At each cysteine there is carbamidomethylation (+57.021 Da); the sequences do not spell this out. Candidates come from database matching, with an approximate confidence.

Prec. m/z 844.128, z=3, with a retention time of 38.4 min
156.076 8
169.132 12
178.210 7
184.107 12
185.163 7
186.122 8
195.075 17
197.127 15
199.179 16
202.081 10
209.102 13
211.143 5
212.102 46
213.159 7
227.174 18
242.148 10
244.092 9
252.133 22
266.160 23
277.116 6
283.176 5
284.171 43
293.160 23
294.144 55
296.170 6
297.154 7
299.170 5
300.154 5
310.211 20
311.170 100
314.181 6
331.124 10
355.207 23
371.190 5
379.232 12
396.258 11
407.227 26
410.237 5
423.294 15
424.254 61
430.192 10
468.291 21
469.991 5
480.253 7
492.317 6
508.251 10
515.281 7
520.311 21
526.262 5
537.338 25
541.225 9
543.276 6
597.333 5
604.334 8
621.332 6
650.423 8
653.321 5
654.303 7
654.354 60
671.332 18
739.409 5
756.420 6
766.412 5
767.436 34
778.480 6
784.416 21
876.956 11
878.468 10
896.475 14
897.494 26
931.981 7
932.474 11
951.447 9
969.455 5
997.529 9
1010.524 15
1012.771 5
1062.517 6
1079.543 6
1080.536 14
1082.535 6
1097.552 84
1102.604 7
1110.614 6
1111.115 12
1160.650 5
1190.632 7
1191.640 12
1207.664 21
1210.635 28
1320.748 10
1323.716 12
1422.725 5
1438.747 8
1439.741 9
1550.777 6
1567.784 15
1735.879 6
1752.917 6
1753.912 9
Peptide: NPVLIIQGKEDIISNEIGELAHK - very strong
Modifications: none | Formula: C112H188N30O36 | Matched intensity: 80% | Cleavages seen: 19 of 22 | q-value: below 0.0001 | Taxon: Flavobacterium johnsoniae | Stretches of unproven order: N1-P2, G8-K9, H22-K23
Marked peaks: 169.132: int PV-CO, 184.107: a_2, 185.163: int VL-CO, 186.122: int GK, 195.075: b_2-NH3, 197.127: int PV, 199.179: int LI-CO, 202.081: int SN, 209.102: int AH, 212.102: b_2, 213.159: int VL, 227.174: int LI, 242.148: int IQ, 244.092: int NE, 266.160: y_2-H2O, 283.176: a_3, 284.171: y_2, 293.160: b_3-H2O, 294.144: b_3-NH3, 299.170: y_5++, 300.154: int EIG, 310.211: int PVL, 311.170: b_3, 314.181: int QGK, 331.124: int SNE, 355.207: y_3, 371.190: int GELA, 396.258: a_4, 407.227: b_4-NH3, 423.294: int PVLI, 424.254: b_4, 430.192: int GKED, 468.291: y_4, 520.311: b_5-NH3, 537.338: b_5, 597.333: y_5, 604.334: b_11++, 650.423: b_6, 654.354: y_6, 767.436: y_7, 778.480: b_7, 876.956: y_16++, 878.468: y_8-H2O, 896.475: y_8, 931.981: y_17-H2O++, 932.474: y_17-NH3++, 997.529: y_18++, 1010.524: y_9, 1079.543: y_10-H2O, 1080.536: y_10-NH3, 1097.552: y_10, 1110.614: y_20++, 1111.115: y_20++ M+1, 1190.632: b_11-NH3, 1207.664: b_11, 1210.635: y_11, 1320.748: b_12, 1323.716: y_12, 1438.747: y_13, 1439.741: y_13 M+1, 1550.777: y_14-NH3, 1567.784: y_14, 1735.879: y_16-NH3, 1752.917: y_16, 1753.912: y_16 M+1

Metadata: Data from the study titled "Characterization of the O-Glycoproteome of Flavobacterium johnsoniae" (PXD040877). The sample was obtained from Flavobacterium johnsoniae UW101. Experimental condition: strain: UW101; material: soluble fraction; extract: SDS-PAGE gel bands, trypsin digest. The digest was prepared with trypsin. Mass spectrometer: Orbitrap Fusion Lumos.